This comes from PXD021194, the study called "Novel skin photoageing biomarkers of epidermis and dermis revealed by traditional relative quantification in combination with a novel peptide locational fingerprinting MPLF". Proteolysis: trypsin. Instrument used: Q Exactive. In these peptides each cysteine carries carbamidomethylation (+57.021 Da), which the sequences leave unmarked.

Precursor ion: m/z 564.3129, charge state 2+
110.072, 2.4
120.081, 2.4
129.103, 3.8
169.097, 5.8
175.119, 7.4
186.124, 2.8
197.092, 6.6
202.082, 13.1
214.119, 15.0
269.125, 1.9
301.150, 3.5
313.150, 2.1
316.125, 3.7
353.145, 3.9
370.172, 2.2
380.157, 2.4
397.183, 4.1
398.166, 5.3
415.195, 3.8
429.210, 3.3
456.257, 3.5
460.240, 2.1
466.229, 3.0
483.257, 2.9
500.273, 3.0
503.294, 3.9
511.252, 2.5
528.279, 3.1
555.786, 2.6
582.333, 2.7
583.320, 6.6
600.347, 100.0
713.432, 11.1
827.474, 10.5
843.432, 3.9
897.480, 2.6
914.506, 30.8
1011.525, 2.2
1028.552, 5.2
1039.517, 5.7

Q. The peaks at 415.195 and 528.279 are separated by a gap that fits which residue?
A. Spacing 113.084 -> leucine or isoleucine (L/I), residue mass 113.084.

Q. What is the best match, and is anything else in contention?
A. SNVGGLLSPQR (prob. 0.99)

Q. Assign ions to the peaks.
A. 600.35 y5 | 214.12 internal-NV | 202.08 b2 | 713.43 y6 | 827.47 y8 | 175.12 y1 | 583.32 y5-NH3 | 398.17 b5-NH3 | 397.18 b5-H2O | 415.20 b5 | 301.15 b3 | 528.28 b6 | 186.12 internal-NV-CO | 582.33 y5-H2O | 511.25 b6-NH3 | 313.15 internal-SPQ

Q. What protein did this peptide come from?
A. Protein phosphatase EYA3 (EYA3, Q99504), residues 431 to 441.